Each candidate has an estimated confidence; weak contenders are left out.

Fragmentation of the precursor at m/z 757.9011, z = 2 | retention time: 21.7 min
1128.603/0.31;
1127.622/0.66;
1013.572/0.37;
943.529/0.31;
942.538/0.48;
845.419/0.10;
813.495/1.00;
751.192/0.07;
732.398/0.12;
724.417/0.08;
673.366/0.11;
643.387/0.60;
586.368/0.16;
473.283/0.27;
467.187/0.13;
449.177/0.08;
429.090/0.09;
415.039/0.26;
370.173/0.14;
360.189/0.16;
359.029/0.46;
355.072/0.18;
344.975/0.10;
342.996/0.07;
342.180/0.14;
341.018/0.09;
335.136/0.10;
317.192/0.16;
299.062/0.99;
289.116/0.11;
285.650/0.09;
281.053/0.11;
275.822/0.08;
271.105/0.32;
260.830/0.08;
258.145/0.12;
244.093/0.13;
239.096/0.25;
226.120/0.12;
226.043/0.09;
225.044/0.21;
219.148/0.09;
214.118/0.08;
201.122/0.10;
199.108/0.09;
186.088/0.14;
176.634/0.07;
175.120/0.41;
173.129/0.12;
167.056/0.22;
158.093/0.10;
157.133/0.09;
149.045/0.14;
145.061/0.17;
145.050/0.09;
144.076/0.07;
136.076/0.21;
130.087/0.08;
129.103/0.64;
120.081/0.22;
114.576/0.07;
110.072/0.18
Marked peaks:
* 175.120 = y1 +R
* 317.192 = y3 +AA
* 473.283 = y5 +GV
* 586.368 = y6 +I
* 643.387 = y7 +G
* 813.495 = y9 +GL
* 942.538 = y10 +E
* 1013.572 = y11 +A
* 1127.622 = y12 +N
* 145.061 = b2 +GS
* 289.116 = b4 +GS
* 158.093 = y1-NH3
* 271.105 = b4-H2O
* 370.173 = b5-H2O
Putative peptide: GSGSVNAEGLGIGVAAR, 99%
Modified residues: none
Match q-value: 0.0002
From protein: Uncharacterized protein (NITMOv2_1383, A0A0K2GA37)
Taxon: Nitrospira moscoviensis
Neutral mass: 1513.788 Da
Order taken from the database: G1-S2, G3-S4, G9-L10, G13-V14

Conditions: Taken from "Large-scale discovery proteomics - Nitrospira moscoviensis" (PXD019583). Taxonomy: Nitrospira moscoviensis. Conditions of this sample: strain: M-1; genome: NZ_CP011801.1; material: cells; medium: NOB mineral salts medium with nitrite; setting: membrane bioreactor, steady state; extract: membrane protein fraction (DDM solubilised). Proteolysis was carried out with trypsin. What were the spectra measured on? Q Exactive.